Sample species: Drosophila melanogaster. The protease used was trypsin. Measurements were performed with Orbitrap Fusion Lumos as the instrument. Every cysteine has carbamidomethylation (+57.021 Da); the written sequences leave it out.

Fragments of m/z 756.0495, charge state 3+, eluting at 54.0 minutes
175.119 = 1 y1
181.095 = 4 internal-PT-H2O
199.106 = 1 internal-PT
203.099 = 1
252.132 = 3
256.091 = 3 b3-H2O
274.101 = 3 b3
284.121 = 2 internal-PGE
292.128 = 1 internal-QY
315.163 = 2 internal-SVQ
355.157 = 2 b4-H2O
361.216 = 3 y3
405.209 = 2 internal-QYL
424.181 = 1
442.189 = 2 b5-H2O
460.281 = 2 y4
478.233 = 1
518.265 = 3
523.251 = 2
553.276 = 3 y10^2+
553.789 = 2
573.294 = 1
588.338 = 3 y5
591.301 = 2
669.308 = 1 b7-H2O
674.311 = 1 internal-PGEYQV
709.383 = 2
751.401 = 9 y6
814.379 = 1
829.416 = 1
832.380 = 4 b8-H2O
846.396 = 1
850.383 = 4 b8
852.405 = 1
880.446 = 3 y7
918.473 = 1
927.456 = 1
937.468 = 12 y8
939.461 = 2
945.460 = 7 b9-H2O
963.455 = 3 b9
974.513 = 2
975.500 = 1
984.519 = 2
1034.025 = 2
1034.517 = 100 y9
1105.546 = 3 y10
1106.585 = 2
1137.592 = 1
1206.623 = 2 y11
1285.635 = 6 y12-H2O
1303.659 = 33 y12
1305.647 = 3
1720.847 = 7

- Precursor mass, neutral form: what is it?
  Mass (neutral) 2265.127 Da, computed as (m/z − 1.00728) × 3.

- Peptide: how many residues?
  21 residues.

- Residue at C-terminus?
  Arginine, R.

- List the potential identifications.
  1. DGTVSVQYLPTAPGEYQVSVR (99%)